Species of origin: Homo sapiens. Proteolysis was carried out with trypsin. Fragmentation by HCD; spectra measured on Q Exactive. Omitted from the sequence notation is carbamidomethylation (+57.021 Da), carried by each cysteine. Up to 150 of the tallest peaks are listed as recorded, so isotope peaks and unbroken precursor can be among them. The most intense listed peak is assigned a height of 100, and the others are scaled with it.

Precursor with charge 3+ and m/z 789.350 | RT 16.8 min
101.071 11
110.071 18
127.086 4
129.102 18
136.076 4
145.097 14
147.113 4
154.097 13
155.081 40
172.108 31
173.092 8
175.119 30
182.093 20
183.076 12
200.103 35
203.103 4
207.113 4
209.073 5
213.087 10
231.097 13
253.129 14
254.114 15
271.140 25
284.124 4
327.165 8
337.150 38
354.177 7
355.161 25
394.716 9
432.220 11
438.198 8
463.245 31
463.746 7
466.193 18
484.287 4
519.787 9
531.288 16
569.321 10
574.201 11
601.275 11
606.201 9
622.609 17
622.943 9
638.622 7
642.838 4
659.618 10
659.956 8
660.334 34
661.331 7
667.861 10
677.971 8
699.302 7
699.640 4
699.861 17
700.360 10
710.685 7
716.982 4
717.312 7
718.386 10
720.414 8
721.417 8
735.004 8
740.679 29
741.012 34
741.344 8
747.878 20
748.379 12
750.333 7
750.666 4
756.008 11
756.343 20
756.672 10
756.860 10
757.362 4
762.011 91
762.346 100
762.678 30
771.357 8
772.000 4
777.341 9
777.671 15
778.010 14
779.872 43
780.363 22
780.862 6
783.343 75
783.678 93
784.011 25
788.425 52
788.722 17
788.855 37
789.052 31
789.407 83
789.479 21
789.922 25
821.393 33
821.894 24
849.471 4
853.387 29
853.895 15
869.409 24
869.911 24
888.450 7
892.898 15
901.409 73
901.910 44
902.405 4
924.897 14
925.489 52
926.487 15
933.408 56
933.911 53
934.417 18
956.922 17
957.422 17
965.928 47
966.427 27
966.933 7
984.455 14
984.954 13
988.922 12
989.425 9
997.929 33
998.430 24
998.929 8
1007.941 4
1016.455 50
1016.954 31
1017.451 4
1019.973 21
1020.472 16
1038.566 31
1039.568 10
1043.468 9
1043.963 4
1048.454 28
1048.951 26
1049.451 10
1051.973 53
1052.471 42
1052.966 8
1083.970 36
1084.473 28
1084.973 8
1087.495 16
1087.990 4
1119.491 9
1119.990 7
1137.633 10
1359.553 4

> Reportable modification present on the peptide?
Yes. Mods: oxidation on M7 and oxidation on M10.

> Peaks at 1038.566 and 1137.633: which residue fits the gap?
The observed gap, 99.067, agrees with the residue mass of valine (V), 99.068.

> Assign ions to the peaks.
175.119 = y1; 432.220 = y3; 531.288 = y4; 660.334 = y5; 394.716 = y6^2+; 925.489 = y7; 463.245 = y7^2+; 1038.566 = y8; 519.787 = y8^2+; 1137.633 = y9; 569.321 = y9^2+; 642.838 = y10^2+; 699.861 = y11^2+; 779.872 = y12^2+; 853.387 = y13^2+; 933.408 = y14^2+; 997.929 = y15^2+; 1048.454 = y16^2+; 699.302 = y16^3+; 1083.970 = y17^2+; 1119.491 = y18^2+; 200.103 = b2; 271.140 = b3; 667.861 = y11-CH4SO^2+; 747.878 = y12-CH4SO^2+; 771.357 = y12-NH3^2+; 821.393 = y13-CH4SO^2+; 901.409 = y14-CH4SO^2+; 924.897 = y14-NH3^2+; 965.928 = y15-CH4SO^2+; 988.922 = y15-H2O^2+; 1016.455 = y16-CH4SO^2+; 1051.973 = y17-CH4SO^2+; 1087.495 = y18-CH4SO^2+; 182.093 = b2-H2O; 183.076 = b2-NH3; 253.129 = b3-H2O; 254.114 = b3-NH3; 354.177 = b4-H2O; 355.161 = b4-NH3; 101.071 = a1; 172.108 = a2; 783.343 = prec-H2O^3+; 145.097 = int(AT-CO); 155.081 = int(AT-H2O); 173.092 = int(AT); 203.103 = int(TE-CO); 213.087 = int(TE-H2O); 231.097 = int(TE); 110.071 = immonium H; 463.746 = y7^2+ iso1; 699.640 = y16^3+ iso1; 700.360 = y11^2+ iso1; 748.379 = y12-CH4SO^2+ iso1; 783.678 = prec-H2O^3+ iso1; 784.011 = prec-H2O^3+ iso2; 821.894 = y13-CH4SO^2+ iso1; 853.895 = y13^2+ iso1; 901.910 = y14-CH4SO^2+ iso1; 902.405 = y14-CH4SO^2+ iso2; 926.487 = y7 iso1; 933.911 = y14^2+ iso1; 934.417 = y14^2+ iso2; 966.427 = y15-CH4SO^2+ iso1; 966.933 = y15-CH4SO^2+ iso2; 989.425 = y15-H2O^2+ iso1; 998.430 = y15^2+ iso1; 998.929 = y15^2+ iso2; 1016.954 = y16-CH4SO^2+ iso1; 1017.451 = y16-CH4SO^2+ iso2; 1039.568 = y8 iso1; 1048.951 = y16^2+ iso1; 1049.451 = y16^2+ iso2; 1052.471 = y17-CH4SO^2+ iso1; 1052.966 = y17-CH4SO^2+ iso2; 1084.473 = y17^2+ iso1; 1084.973 = y17^2+ iso2; 1087.990 = y18-CH4SO^2+ iso1; 1119.990 = y18^2+ iso1

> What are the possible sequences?
  QAATECM[Oxidation]CNM[Oxidation]VLHKEVQER 0.99